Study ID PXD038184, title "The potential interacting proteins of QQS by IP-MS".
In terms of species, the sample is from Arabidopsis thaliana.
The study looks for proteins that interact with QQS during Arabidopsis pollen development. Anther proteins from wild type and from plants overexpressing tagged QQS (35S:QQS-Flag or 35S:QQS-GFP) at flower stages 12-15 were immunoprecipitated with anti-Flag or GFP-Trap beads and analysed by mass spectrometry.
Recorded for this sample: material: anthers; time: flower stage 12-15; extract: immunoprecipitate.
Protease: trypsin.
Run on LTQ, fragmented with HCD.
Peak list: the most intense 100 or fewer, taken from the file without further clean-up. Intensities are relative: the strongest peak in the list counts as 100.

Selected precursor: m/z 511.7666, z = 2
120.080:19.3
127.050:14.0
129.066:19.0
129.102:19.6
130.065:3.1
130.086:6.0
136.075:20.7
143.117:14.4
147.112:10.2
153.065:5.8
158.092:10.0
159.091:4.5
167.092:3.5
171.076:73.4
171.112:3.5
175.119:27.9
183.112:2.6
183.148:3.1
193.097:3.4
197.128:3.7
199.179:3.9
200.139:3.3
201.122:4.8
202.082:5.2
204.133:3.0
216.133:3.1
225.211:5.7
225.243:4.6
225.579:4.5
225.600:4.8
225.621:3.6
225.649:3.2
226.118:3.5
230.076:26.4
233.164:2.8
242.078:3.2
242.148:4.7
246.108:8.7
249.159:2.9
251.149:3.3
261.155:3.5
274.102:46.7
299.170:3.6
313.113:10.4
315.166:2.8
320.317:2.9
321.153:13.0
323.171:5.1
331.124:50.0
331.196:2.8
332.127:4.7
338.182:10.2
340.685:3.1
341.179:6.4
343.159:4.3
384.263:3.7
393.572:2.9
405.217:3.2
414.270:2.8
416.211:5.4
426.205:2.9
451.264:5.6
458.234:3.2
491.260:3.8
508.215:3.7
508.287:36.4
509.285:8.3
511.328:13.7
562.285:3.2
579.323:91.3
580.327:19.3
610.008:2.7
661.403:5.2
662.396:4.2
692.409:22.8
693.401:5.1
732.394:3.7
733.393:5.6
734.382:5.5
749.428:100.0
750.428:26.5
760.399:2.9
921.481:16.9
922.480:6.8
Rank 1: TD(cam)GIAGLYR, probability 85%
Mods: carbamidomethylation on D2 | Monoisotopic mass: 1021.5193 Da | Share of listed intensity explained: 65% | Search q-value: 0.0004 | Protein: ADP,ATP carrier protein 1, mitochondrial (AAC1, P31167) | Location: 242-250 | Taxon: Arabidopsis thaliana | Measured neutral mass: 1021.519 Da | Order not shown by the fragments: none
Ions assigned:
internal-AG: 129.07
imm. Y: 136.08
internal-GI-CO: 143.12
y1-NH3: 158.09
internal-GI: 171.11
y1: 175.12
internal-D(cam)G-CO: 202.08
internal-D(cam)G: 230.08
internal-GIA: 242.15
a2: 246.11
b2: 274.10
internal-GIAG: 299.17
b3-H2O: 313.11
y2-NH3: 321.15
b3: 331.12
b3 13C: 332.13
y2: 338.18
internal-D(cam)GI: 343.16
y3: 451.26
y4-NH3: 491.26
y4: 508.29
y4 13C: 509.29
y5: 579.32
y5 13C: 580.33
y6: 692.41
y7: 749.43
y7 13C: 750.43
y8: 921.48
y8 13C: 922.48